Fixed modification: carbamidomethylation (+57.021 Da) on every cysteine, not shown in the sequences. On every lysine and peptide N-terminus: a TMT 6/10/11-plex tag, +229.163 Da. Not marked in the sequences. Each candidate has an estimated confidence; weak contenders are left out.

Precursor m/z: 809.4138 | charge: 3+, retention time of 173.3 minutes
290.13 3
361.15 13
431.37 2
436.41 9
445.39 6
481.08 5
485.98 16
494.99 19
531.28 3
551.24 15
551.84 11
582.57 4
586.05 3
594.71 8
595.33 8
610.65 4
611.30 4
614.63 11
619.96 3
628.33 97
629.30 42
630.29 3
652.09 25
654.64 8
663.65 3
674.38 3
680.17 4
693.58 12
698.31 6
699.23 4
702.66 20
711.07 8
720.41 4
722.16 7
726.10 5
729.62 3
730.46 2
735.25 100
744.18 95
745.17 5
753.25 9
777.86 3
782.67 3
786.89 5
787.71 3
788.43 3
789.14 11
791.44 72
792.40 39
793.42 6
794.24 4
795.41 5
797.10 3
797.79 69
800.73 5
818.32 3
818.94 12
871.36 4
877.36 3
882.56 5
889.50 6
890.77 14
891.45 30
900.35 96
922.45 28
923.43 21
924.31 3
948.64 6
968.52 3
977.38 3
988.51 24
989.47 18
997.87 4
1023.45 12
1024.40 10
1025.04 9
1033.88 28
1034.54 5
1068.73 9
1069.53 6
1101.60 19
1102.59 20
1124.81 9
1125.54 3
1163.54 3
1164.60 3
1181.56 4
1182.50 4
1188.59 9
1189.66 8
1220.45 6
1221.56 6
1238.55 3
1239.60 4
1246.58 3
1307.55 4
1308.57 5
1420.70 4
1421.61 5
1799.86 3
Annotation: y6 = 628.33, b15 2+ = 900.35, b13-H2O 2+ = 744.18, y7 = 791.44, y6 isotope = 629.30, y7 isotope = 792.40, b18 2+ = 1033.88, y8 = 922.45, b11 2+ = 652.09, b7 = 988.51, y8 isotope = 923.43, b12 2+ = 702.66, b8 = 1101.60, b7 2+ = 494.99, b7 isotope = 989.47, y3 = 361.15, b12-H2O 2+ = 693.58, y9 = 1023.45, b13 2+ = 753.25, b9 = 1188.59, y14-H2O 2+ = 711.07, b9 isotope = 1189.66, b6 = 889.50, y12-NH3 = 1221.56, b16 2+ = 948.64, y13-NH3 = 1308.57, y14-NH3 = 1421.61, y13-H2O = 1307.55, b6-H2O = 871.36, y11 = 1181.56, y14-H2O = 1420.70, y5 = 531.28, b4 = 674.38, b5 = 788.43, y12 = 1238.55, y11-H2O = 1163.54, y2 = 290.13, y12 2+ = 619.96
Putative IDs:
- D(-h2o)LYANTVLSGGTTMYPGIADR	fair, 80%
Neutral mass: 2425.220 Da

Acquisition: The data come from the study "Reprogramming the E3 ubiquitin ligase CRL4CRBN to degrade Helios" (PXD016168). Derived from Homo sapiens. Sample details: run type: fraction series; strain: Jurkat; material: cells; health: T-cell acute lymphoblastic leukemia cell line; time: 4 hours; tmt channels: vehicle (DMSO) x3, ALV1 1 µM, ALV2 1 µM; fraction: 5. Protein digestion was performed with trypsin. Measured on Orbitrap Fusion Lumos (CID). Low-resolution MS/MS; allow 0.5 m/z on fragment masses.